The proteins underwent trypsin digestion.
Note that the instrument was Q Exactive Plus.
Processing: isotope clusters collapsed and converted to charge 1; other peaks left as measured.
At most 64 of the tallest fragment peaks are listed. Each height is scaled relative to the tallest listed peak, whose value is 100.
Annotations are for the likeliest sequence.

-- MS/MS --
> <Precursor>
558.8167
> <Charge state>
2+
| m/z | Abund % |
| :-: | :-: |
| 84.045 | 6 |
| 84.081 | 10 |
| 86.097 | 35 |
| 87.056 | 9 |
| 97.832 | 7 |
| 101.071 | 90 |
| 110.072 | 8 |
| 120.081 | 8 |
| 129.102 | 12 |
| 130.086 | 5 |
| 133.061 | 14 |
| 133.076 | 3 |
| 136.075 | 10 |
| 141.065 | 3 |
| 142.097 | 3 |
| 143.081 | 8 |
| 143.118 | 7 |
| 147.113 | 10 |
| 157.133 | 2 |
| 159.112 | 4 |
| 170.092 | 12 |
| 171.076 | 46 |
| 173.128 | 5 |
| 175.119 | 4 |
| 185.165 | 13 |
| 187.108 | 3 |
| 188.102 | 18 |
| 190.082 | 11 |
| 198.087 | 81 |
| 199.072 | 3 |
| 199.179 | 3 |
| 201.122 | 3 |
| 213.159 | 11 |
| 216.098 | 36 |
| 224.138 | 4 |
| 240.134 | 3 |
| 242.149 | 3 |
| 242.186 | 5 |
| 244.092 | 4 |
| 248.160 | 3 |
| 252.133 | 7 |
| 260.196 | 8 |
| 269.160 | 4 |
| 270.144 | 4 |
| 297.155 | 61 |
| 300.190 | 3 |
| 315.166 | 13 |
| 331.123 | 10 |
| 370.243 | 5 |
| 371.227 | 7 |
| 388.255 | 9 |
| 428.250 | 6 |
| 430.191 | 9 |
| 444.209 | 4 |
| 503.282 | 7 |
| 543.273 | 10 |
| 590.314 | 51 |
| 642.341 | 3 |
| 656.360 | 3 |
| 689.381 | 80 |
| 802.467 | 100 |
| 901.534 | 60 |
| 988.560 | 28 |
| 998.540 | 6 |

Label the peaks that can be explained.
immonium Q-NH3 (84.045); immonium K-NH3 (84.081); immonium L/I (86.097); a(1) (101.071); y(1)-H2O (129.102); y(1)-NH3 (130.086); y(1) (147.113); SV-CO internal (159.112); VI-CO internal (185.165); SV internal (187.108); a(2) (188.102); b(2)-H2O (198.087); VI internal (213.159); b(2) (216.098); QL internal (242.149); y(2)-H2O (242.186); DQ internal (244.092); y(2) (260.196); b(3)-H2O (297.155); SVI internal (300.190); b(3) (315.166); SDQ internal (331.123); y(3)-H2O (370.243); y(3)-NH3 (371.227); y(3) (388.255); b(4) (428.250); VSDQ internal (430.191); SDQL internal (444.209); y(4) (503.282); y(5) (590.314); y(6) (689.381); y(7) (802.467); y(8) (901.534); y(9) (988.560)

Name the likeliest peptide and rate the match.
[Carbamidomethyl]-ASVIVSDQLK - good

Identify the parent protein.
Ppx/GppA phosphatase family protein (SAMN05444388_10119, A0A1M5FMY7), residues 85 to 94.

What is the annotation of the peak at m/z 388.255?
m/z 388.255: y(3), the last 3 residues (QLK), charge 1+.

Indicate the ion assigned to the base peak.
The signal at m/z 802.467 is annotated y(7): the last 7 residues (IVSDQLK), charge 1+.

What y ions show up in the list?
y1, y2, y3, y4, y5, y6, y7, y8 and y9.